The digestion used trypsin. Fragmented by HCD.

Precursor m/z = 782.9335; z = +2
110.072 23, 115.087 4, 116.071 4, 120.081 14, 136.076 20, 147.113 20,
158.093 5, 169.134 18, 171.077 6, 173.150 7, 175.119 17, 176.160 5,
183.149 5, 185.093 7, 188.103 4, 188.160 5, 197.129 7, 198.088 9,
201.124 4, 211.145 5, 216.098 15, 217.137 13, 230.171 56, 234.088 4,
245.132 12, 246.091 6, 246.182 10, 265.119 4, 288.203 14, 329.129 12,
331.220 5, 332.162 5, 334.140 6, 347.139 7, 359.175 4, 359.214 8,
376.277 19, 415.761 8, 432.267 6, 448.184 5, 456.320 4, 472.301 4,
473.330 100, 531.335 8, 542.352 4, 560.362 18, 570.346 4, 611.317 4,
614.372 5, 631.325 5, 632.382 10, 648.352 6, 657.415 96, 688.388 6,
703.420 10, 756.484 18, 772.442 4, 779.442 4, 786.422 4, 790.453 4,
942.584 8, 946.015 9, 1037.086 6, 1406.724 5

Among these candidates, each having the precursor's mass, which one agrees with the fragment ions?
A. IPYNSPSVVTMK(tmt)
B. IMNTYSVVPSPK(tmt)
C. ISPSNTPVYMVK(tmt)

Pick B, IMNTYSVVPSPK(tmt). The counts of b and y ions that match are 2 for A, 8 for B and 2 for C.

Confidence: 99%
Peak labels: y1 at 376.277 | y2 at 473.330 | y3 at 560.362 | y4 at 657.415 | y5 at 756.484 | y7 at 942.584 | b2 at 245.132 | b3 at 359.175 | y3-18 at 542.352 | a2 at 217.137 | int. VP-28 at 169.134 | int. PS at 185.093 | int. NT-28 at 188.103 | int. VP at 197.129 | int. NT-18 at 198.088 | int. NT at 216.098 | int. MN at 246.091 | int. TY at 265.119 | int. MNT-18 at 329.129 | int. MNT at 347.139 | imm Y at 136.076 | tag ion at 230.171